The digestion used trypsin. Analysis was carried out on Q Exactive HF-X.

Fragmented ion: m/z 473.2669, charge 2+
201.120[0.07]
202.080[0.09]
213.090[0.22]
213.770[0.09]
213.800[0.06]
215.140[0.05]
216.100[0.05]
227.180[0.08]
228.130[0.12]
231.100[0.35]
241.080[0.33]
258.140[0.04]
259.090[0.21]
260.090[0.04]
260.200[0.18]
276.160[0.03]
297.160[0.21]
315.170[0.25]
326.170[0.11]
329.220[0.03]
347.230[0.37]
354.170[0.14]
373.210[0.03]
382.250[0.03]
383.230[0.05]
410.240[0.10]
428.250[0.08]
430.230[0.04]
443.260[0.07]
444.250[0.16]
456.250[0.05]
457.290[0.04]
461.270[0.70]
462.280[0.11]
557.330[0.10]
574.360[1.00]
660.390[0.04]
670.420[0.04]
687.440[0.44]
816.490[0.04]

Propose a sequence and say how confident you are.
{"EEILNSLK": "99%"}

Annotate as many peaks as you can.
y5 = 574.360 | y4 = 461.270 | y6 = 687.440 | y3 = 347.230 | a2 = 231.100 | b2-H2O = 241.080 | int(LNS) = 315.170 | b2 = 259.090 | y2 = 260.200 | y4-NH3 = 444.250 | b3-H2O = 354.170 | y5-NH3 = 557.330 | int(ILNS) = 428.250 | y4-H2O = 443.260 | y6-NH3 = 670.420 | y7 = 816.490 | y3-H2O = 329.220